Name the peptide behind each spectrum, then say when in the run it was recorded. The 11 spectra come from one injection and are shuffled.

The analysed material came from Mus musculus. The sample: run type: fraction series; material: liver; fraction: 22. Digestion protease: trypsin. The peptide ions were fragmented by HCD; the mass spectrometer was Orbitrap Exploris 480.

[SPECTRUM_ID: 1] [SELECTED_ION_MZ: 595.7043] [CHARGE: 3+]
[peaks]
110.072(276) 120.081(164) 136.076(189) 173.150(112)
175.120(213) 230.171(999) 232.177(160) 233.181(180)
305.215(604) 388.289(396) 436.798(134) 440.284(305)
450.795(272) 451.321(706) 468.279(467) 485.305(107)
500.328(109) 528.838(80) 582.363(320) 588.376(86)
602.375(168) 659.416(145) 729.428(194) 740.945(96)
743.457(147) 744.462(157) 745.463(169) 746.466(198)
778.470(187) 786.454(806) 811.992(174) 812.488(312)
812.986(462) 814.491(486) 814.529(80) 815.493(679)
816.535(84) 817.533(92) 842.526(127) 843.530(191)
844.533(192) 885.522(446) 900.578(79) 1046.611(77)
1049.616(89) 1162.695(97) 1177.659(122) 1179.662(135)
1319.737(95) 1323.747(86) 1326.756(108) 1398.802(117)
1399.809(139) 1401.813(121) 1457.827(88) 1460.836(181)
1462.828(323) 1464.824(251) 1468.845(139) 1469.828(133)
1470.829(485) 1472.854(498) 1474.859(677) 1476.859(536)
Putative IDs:
1. [+304.2071]-YK[+304.2071]VGFMK[+304.2071] - 0.99
Ion assignments: 120.081 = immonium F, 136.076 = immonium Y, 305.215 = tag ion, 440.284 = a(1), 450.795 = b(2) 2+, 451.321 = y(1), 468.279 = b(1), 500.328 = b(3) 2+, 528.838 = b(4) 2+, 582.363 = y(2), 602.375 = b(5) 2+, 659.416 = y(6) 2+, 729.428 = y(3), 786.454 = y(4), 885.522 = y(5), 900.578 = b(2)
Retention time: 41.8 min

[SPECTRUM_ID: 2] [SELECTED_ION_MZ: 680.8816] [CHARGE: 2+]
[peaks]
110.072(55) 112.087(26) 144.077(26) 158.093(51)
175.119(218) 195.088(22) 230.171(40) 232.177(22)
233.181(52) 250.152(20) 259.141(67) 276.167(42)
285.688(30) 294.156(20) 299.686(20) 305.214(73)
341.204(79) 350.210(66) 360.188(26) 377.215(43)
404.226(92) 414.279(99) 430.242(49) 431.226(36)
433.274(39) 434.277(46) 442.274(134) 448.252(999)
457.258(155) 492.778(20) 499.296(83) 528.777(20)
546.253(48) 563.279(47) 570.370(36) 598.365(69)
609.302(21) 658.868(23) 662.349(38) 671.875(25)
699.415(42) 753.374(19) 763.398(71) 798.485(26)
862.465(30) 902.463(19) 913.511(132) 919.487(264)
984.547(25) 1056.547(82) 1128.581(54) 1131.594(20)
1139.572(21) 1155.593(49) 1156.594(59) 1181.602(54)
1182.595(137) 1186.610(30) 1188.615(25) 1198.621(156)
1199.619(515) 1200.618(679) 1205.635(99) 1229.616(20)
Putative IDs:
1. [+304.2071]-HGVTVDATTR - 0.99
Ion assignments: 110.072 = immonium H, 112.087 = immonium R-NH3, 158.093 = y(1)-NH3, 175.119 = y(1), 259.141 = y(2)-NH3, 276.167 = y(2), 305.214 = tag ion, 360.188 = y(3)-NH3, 377.215 = y(3), 414.279 = a(1), 430.242 = y(4)-H2O, 431.226 = y(4)-NH3, 442.274 = b(1), 448.252 = y(4), 457.258 = b(6) 2+, 492.778 = b(7) 2+, 499.296 = b(2), 546.253 = y(5)-NH3, 563.279 = y(5), 570.370 = a(3), 598.365 = b(3), 662.349 = y(6), 671.875 = p-H2O 2+, 699.415 = b(4), 763.398 = y(7), 798.485 = b(5), 862.465 = y(8), 902.463 = y(9)-NH3, 913.511 = b(6), 919.487 = y(9), 984.547 = b(7)
Retention time: 9.5 min

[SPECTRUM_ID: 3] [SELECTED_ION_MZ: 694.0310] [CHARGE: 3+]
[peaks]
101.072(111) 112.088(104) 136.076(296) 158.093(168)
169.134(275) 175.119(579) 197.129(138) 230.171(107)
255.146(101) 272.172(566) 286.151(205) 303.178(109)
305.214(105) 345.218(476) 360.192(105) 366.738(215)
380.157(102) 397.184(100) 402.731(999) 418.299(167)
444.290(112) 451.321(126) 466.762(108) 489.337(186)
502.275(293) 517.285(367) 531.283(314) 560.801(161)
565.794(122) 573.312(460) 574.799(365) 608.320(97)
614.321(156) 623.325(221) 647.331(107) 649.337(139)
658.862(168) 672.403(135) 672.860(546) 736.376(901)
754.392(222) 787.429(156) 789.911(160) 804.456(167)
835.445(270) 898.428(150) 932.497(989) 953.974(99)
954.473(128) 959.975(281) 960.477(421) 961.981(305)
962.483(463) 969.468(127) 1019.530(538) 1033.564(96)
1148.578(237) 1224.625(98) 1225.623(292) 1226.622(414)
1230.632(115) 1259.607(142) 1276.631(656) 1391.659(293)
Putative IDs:
1. [+304.2071]-RLDDQESPVYAAQQR - 0.99
Ion assignments: 101.072 = immonium Q, 112.088 = immonium R-NH3, 136.076 = immonium Y, 158.093 = y(1)-NH3, 169.134 = internal PV-CO, 175.119 = y(1), 197.129 = internal PV, 286.151 = y(2)-NH3, 303.178 = y(2), 305.214 = tag ion, 345.218 = b(3) 2+, 360.192 = internal PVY, 402.731 = b(4) 2+, 466.762 = b(5) 2+, 502.275 = y(4), 531.283 = b(6) 2+, 565.794 = b(7)-H2O 2+, 573.312 = y(5), 574.799 = b(7) 2+, 614.321 = b(8)-H2O 2+, 623.325 = b(8) 2+, 672.403 = b(3)-NH3, 672.860 = b(9) 2+, 736.376 = y(6), 754.392 = b(10) 2+, 787.429 = b(4)-NH3, 789.911 = b(11) 2+, 804.456 = b(4), 835.445 = y(7), 1019.530 = y(9), 1259.607 = y(11)-NH3, 1276.631 = y(11), 1391.659 = y(12)
Retention time: 17.7 min

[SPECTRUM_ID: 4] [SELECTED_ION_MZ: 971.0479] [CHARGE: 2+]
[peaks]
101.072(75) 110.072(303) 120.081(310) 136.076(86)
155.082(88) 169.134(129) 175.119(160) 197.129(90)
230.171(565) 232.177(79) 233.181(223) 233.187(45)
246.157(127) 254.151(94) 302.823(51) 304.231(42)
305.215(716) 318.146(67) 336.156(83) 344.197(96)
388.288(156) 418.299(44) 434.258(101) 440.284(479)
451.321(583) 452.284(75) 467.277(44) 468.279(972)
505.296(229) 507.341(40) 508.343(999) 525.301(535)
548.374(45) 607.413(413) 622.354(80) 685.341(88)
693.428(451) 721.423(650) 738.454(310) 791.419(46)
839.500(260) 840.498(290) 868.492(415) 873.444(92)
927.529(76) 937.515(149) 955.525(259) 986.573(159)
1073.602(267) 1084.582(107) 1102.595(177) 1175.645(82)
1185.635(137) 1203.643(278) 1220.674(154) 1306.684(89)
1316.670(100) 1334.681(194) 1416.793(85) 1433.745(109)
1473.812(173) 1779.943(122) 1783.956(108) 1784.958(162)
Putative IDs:
1. [+304.2071]-YGPVFSFTMVGK[+304.2071] - 0.99
Ion assignments: 120.081 = immonium F, 136.076 = immonium Y, 155.082 = internal GP, 169.134 = internal PV-CO, 197.129 = internal PV, 254.151 = internal GPV, 305.215 = tag ion, 318.146 = internal SFT-H2O, 336.156 = internal SFT, 344.197 = internal PVF, 440.284 = a(1), 451.321 = y(1), 468.279 = b(1), 508.343 = y(2), 525.301 = b(2), 607.413 = y(3), 622.354 = b(3), 693.428 = a(4), 721.423 = b(4), 738.454 = y(4), 839.500 = y(5), 840.498 = a(5), 868.492 = b(5), 927.529 = a(6), 937.515 = b(6)-H2O, 955.525 = b(6), 986.573 = y(6), 1073.602 = y(7), 1084.582 = b(7)-H2O, 1102.595 = b(7), 1175.645 = a(8), 1185.635 = b(8)-H2O, 1203.643 = b(8), 1220.674 = y(8), 1306.684 = a(9), 1316.670 = b(9)-H2O, 1334.681 = b(9), 1416.793 = y(10), 1433.745 = b(10), 1473.812 = y(11)
Retention time: 79.0 min

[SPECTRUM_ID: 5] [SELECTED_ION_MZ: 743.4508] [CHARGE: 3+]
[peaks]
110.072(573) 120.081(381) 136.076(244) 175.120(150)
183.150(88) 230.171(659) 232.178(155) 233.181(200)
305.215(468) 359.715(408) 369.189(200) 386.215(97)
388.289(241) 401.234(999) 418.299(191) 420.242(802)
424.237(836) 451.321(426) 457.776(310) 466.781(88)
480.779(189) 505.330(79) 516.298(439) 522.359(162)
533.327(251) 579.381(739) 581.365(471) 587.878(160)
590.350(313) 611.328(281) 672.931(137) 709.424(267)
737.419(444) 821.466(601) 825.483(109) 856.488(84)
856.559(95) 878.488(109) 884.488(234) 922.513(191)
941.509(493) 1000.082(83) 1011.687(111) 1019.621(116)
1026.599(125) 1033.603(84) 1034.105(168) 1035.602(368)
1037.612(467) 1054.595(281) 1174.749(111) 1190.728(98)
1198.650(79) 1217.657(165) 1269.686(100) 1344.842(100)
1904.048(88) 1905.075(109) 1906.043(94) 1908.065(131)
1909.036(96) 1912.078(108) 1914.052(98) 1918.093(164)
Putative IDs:
1. [+304.2071]-DLGFFGIYK[+304.2071]GAK[+304.2071] - 0.99
Ion assignments: 120.081 = immonium F, 136.076 = immonium Y, 305.215 = tag ion, 420.242 = b(1), 451.321 = y(1), 505.330 = a(2), 522.359 = y(2), 533.327 = b(2), 579.381 = y(3), 587.878 = y(5) 2+, 590.350 = b(3), 672.931 = y(7) 2+, 709.424 = a(4), 737.419 = b(4), 825.483 = b(9) 2+, 856.488 = a(5), 884.488 = b(5), 941.509 = b(6), 1011.687 = y(4), 1026.599 = a(7), 1054.595 = b(7), 1174.749 = y(5), 1217.657 = b(8)
Retention time: 67.9 min

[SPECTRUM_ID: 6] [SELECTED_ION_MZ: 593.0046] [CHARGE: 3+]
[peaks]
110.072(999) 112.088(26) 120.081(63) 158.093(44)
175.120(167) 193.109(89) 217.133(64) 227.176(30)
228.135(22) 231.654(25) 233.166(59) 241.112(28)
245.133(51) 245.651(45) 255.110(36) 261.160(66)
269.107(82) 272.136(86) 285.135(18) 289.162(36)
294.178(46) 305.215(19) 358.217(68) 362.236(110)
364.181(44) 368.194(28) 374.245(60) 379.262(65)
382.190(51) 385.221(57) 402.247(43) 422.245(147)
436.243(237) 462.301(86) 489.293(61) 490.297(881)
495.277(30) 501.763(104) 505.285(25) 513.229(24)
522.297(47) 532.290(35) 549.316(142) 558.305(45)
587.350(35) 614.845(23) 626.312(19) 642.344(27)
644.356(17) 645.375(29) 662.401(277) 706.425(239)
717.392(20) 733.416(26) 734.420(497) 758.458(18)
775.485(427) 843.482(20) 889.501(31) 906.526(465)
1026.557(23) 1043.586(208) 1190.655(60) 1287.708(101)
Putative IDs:
1. [+304.2071]-GQPFHMILFLNR - 0.99
Ion assignments: 110.072 = immonium H, 112.088 = immonium R-NH3, 120.081 = immonium F, 158.093 = y(1)-NH3, 175.120 = y(1), 227.176 = internal IL, 228.135 = internal LN, 233.166 = internal LF-CO, 241.112 = internal HM-CO, 245.133 = internal MI, 261.160 = internal LF, 269.107 = internal HM, 272.136 = y(2)-NH3, 285.135 = internal FH, 289.162 = y(2), 305.215 = tag ion, 358.217 = internal MIL, 362.236 = b(1), 374.245 = internal ILF, 382.190 = internal PFH, 385.221 = y(3)-NH3, 402.247 = y(3), 436.243 = b(5) 2+, 462.301 = a(2), 490.297 = b(2), 495.277 = internal HMIL, 501.763 = b(6) 2+, 505.285 = internal MILF, 513.229 = internal PFHM, 522.297 = y(8) 2+, 532.290 = y(4)-NH3, 549.316 = y(4), 558.305 = b(7) 2+, 587.350 = b(3), 614.845 = b(8) 2+, 626.312 = internal PFHMI, 644.356 = y(10) 2+, 645.375 = y(5)-NH3, 662.401 = y(5), 706.425 = a(4), 717.392 = b(4)-NH3, 734.420 = b(4), 758.458 = y(6)-NH3, 775.485 = y(6), 889.501 = y(7)-NH3, 906.526 = y(7), 1026.557 = y(8)-NH3, 1043.586 = y(8), 1190.655 = y(9), 1287.708 = y(10)
Retention time: 66.9 min

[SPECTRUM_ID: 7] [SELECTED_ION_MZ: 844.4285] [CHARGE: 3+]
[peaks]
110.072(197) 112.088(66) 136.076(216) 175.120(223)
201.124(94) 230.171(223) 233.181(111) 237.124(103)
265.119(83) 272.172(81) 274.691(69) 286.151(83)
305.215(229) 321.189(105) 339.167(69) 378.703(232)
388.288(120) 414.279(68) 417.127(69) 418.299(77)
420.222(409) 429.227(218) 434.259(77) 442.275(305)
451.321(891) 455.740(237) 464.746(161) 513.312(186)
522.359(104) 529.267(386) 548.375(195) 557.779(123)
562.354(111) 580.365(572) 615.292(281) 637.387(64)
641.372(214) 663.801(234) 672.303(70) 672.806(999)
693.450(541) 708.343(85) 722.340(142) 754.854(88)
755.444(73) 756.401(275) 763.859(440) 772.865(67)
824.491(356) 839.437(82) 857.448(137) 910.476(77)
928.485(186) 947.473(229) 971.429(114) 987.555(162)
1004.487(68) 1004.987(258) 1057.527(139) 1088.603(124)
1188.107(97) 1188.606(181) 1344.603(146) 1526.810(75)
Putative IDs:
1. [+304.2071]-HAQDTAEGDDVTYMLEK[+304.2071] - 0.99
Ion assignments: 110.072 = immonium H, 136.076 = immonium Y, 201.124 = internal VT, 237.124 = internal TY-CO, 265.119 = internal TY, 305.215 = tag ion, 321.189 = b(3) 2+, 378.703 = b(4) 2+, 414.279 = a(1), 417.127 = internal EGDD, 420.222 = b(5)-H2O 2+, 429.227 = b(5) 2+, 442.275 = b(1), 451.321 = y(1), 455.740 = b(6)-H2O 2+, 464.746 = b(6) 2+, 513.312 = b(2), 529.267 = b(7) 2+, 557.779 = b(8) 2+, 562.354 = y(2)-H2O, 580.365 = y(2), 615.292 = b(9) 2+, 641.372 = b(3), 663.801 = b(10)-H2O 2+, 672.806 = b(10) 2+, 693.450 = y(3), 722.340 = b(11) 2+, 756.401 = b(4), 763.859 = b(12)-H2O 2+, 772.865 = b(12) 2+, 824.491 = y(4), 839.437 = b(5)-H2O, 857.448 = b(5), 910.476 = b(6)-H2O, 928.485 = b(6), 987.555 = y(5), 1057.527 = b(7), 1088.603 = y(6), 1344.603 = b(10)
Retention time: 42.7 min

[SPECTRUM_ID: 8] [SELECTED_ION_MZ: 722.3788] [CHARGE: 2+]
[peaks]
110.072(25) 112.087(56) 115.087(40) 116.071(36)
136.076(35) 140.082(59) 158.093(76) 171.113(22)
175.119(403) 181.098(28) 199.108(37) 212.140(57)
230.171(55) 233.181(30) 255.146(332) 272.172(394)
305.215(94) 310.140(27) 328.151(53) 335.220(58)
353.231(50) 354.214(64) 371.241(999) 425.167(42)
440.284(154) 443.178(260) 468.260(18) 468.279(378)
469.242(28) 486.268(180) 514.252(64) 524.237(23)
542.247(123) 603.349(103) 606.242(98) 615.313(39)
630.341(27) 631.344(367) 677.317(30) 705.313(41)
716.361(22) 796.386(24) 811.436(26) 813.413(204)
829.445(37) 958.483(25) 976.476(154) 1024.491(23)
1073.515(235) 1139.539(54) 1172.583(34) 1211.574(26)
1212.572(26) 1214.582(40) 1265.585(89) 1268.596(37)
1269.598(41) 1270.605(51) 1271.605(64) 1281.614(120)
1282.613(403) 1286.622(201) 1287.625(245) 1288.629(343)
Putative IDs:
1. [+304.2071]-YYPTEDVPR - 0.99
Ion assignments: 112.087 = immonium R-NH3, 136.076 = immonium Y, 158.093 = y(1)-NH3, 171.113 = internal PT-CO, 175.119 = y(1), 181.098 = internal PT-H2O, 199.108 = internal PT, 255.146 = y(2)-NH3, 272.172 = y(2), 305.215 = tag ion, 310.140 = internal PTE-H2O, 328.151 = internal PTE, 353.231 = y(3)-H2O, 354.214 = y(3)-NH3, 371.241 = y(3), 440.284 = a(1), 443.178 = internal PTED, 468.260 = y(4)-H2O, 468.279 = b(1), 469.242 = y(4)-NH3, 486.268 = y(4), 542.247 = internal PTEDV, 603.349 = a(2), 615.313 = y(5), 631.344 = b(2), 716.361 = y(6), 796.386 = y(7)-NH3, 811.436 = b(4)-H2O, 813.413 = y(7), 829.445 = b(4), 958.483 = b(5), 976.476 = y(8), 1073.515 = b(6), 1172.583 = b(7)
Retention time: 28.3 min

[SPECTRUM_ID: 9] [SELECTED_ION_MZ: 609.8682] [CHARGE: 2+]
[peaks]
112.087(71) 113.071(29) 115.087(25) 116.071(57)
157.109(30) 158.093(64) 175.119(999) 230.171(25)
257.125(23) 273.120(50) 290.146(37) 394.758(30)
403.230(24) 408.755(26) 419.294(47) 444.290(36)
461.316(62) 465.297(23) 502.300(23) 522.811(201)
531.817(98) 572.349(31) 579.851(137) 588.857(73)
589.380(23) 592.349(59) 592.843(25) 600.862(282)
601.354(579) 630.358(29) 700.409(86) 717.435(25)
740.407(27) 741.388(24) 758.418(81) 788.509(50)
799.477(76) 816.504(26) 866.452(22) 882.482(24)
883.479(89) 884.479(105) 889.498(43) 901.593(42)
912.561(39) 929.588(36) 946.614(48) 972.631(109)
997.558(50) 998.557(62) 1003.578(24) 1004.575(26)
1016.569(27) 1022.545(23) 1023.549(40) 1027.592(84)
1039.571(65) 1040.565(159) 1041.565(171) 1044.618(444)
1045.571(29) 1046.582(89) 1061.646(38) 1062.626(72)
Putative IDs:
1. [+304.2071]-RQQVLDR - 0.99
Ion assignments: 112.087 = immonium R-NH3, 157.109 = y(1)-H2O, 158.093 = y(1)-NH3, 175.119 = y(1), 257.125 = internal QQ, 273.120 = y(2)-NH3, 290.146 = y(2), 403.230 = y(3), 408.755 = b(4) 2+, 461.316 = b(1), 465.297 = b(5) 2+, 502.300 = y(4), 522.811 = b(6) 2+, 572.349 = b(2)-NH3, 589.380 = b(2), 600.862 = p-H2O 2+, 601.354 = p-NH3 2+, 630.358 = y(5), 700.409 = b(3)-NH3, 717.435 = b(3), 740.407 = y(6)-H2O, 741.388 = y(6)-NH3, 758.418 = y(6), 788.509 = a(4), 799.477 = b(4)-NH3, 816.504 = b(4), 901.593 = a(5), 912.561 = b(5)-NH3, 929.588 = b(5), 1027.592 = b(6)-NH3, 1044.618 = b(6)
Retention time: 8.8 min

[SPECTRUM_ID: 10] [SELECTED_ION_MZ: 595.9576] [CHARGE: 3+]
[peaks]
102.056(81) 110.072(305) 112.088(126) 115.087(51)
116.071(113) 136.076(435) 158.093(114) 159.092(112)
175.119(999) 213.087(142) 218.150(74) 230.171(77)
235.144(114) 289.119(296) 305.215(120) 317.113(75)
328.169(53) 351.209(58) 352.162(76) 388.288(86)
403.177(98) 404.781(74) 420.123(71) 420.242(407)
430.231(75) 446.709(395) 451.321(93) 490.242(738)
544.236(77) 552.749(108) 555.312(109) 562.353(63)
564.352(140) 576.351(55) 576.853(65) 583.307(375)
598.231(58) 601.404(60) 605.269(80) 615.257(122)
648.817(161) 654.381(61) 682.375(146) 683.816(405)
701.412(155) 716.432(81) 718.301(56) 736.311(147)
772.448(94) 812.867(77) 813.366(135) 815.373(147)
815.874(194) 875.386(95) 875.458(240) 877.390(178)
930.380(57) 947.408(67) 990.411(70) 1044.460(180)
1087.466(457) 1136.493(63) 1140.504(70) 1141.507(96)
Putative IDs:
1. [+304.2071]-DYVPDRMDWER - 0.99
Ion assignments: 102.056 = immonium E, 112.088 = immonium R-NH3, 136.076 = immonium Y, 158.093 = y(1)-NH3, 159.092 = immonium W, 175.119 = y(1), 213.087 = internal PD, 305.215 = tag ion, 403.177 = internal DRM, 420.242 = b(1), 446.709 = y(6) 2+, 490.242 = y(3), 544.236 = y(8)-NH3 2+, 552.749 = y(8) 2+, 555.312 = a(2), 583.307 = b(2), 605.269 = y(4), 615.257 = internal PDRMD, 648.817 = b(8) 2+, 654.381 = a(3), 682.375 = b(3), 683.816 = y(10) 2+, 718.301 = y(5)-H2O, 736.311 = y(5), 875.386 = y(6)-NH3, 990.411 = y(7)-NH3, 1087.466 = y(8)-NH3
Retention time: 33.2 min

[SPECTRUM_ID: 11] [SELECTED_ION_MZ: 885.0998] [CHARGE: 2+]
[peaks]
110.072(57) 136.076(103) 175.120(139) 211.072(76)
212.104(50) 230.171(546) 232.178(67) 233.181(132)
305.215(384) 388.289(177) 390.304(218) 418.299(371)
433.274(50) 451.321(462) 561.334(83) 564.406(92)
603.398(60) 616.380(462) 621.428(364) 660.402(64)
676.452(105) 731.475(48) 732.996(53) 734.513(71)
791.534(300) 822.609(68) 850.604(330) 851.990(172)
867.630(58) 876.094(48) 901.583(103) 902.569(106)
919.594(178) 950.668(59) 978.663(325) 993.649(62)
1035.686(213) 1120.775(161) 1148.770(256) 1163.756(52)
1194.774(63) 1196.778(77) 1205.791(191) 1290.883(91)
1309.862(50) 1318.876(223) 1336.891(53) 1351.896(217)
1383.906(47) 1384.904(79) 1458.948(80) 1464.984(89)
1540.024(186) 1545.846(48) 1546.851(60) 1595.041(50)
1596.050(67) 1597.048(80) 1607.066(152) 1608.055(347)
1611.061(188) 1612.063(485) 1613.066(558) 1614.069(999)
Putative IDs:
1. [+304.2071]-IK[+304.2071]QGLGLK[+304.2071] - 0.99
Ion assignments: 305.215 = tag ion, 390.304 = a(1), 418.299 = b(1), 451.321 = y(1), 564.406 = y(2), 603.398 = b(6) 2+, 621.428 = y(3), 676.452 = y(7) 2+, 731.475 = internal K[+304.2071]QGL, 734.513 = y(4), 791.534 = y(5), 822.609 = a(2), 850.604 = b(2), 876.094 = p-H2O 2+, 902.569 = y(6)-NH3, 919.594 = y(6), 950.668 = a(3), 978.663 = b(3), 1035.686 = b(4), 1120.775 = a(5), 1148.770 = b(5), 1205.791 = b(6), 1290.883 = a(7), 1318.876 = b(7), 1351.896 = y(7)
Retention time: 42.3 min